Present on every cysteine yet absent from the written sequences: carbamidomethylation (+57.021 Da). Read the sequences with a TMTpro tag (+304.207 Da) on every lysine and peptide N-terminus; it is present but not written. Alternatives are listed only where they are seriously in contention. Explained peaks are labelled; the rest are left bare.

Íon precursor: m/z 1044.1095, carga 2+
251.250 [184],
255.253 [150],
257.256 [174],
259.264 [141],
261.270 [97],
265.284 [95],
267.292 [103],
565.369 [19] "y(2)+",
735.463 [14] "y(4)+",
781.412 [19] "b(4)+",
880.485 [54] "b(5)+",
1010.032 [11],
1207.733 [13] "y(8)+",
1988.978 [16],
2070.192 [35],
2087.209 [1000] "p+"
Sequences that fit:
1) NFNTVPYIVGINK (confidence 0.80)
2) NFNTVPYLVGINK (confidence 0.10)
Mass alone cannot separate the I and L versions.
Neutral mass: 2086.204 Da

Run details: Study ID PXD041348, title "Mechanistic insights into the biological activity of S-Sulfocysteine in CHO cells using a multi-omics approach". The sample under study is from Cricetulus griseus. Sample conditions: run type: fraction series; strain: CHO-K1 GS; material: cells; extract: tryptic peptides, high pH reversed-phase fraction; fraction: fraction 4. Proteolytic enzyme: trypsin. The instrument in this experiment was timsTOF Pro.